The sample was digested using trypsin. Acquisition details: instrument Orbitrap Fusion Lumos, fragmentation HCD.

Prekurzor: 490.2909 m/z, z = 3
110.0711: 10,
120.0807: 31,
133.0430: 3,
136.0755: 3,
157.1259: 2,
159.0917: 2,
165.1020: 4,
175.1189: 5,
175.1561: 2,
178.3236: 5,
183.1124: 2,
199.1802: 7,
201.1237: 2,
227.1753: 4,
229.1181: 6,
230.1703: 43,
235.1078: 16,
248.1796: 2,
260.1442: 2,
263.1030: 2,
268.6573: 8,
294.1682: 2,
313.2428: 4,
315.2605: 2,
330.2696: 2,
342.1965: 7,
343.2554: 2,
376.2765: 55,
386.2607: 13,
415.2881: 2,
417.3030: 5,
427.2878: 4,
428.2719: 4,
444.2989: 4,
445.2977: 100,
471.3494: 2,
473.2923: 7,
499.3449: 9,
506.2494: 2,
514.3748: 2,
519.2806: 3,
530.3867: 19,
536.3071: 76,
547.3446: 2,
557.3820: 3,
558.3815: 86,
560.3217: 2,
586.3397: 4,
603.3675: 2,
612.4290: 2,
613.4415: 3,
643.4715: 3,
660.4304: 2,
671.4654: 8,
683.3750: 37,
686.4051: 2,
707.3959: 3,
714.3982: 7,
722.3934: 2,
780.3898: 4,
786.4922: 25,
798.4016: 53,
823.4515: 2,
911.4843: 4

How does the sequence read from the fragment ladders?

The precursor ion at m/z 490.2909 carries charge 3+, so its neutral mass is 1467.851 Da.

y series, read from the C-terminus, starting from water plus a proton (19.018):
y1 376.2765: +357.2587 = K(+229.16)
y2 536.3071: +160.0306 = C(+57.02)
y3 683.3750: +147.0679 = F
y4 798.4016: +115.0266 = D
y5 911.4843: +113.0827 = L/I
Delta mass, final y ion to intact peptide (MH+): 557.37 = a gap, left open

b ladder as read from the N-terminus, with a proton (1.007) as the base:
b2 445.2977: +444.2904 = a gap, perhaps K(+229.16) + S
b3 558.3815: +113.0838 = L/I
b4 671.4654: +113.0839 = L/I
b5 786.4922: +115.0268 = D
The last b ion falls 664.36 short of MH+ minus water, which corresponds to a gap, left open

These singly charged ions give only part of the sequence: [444.2904]LLDFC[Carbamidomethyl]K[TMT6plex]. L = Leu or Ile.

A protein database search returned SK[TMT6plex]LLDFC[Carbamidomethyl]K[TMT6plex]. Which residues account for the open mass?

SK[TMT6plex] accounts for the 444.2904 gap (calc. 444.290).
Whole peptide: calculated 1467.853 Da, measured 1467.851.

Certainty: firm
Annotation:
m/z 376.28: y1
m/z 536.31: y2
m/z 268.66: y2^2
m/z 683.38: y3
m/z 798.40: y4
m/z 911.48: y5
m/z 342.20: y6^3
m/z 445.30: b2
m/z 558.38: b3
m/z 671.47: b4
m/z 786.49: b5
m/z 519.28: y2-NH3
m/z 260.14: y2-NH3^2
m/z 780.39: y4-H2O
m/z 427.29: b2-H2O
m/z 428.27: b2-NH3
m/z 417.30: a2
m/z 530.39: a3
m/z 643.47: a4
m/z 199.18: int. LL-CO
m/z 201.12: int. LD-CO
m/z 227.18: int. LL
m/z 229.12: int. LD
m/z 235.11: int. DF-CO
m/z 263.10: int. DF
m/z 471.35: int. K[TMT6plex]L
m/z 120.08: Imm-F
m/z 133.04: Imm-C(cam)
m/z 230.17: whole tag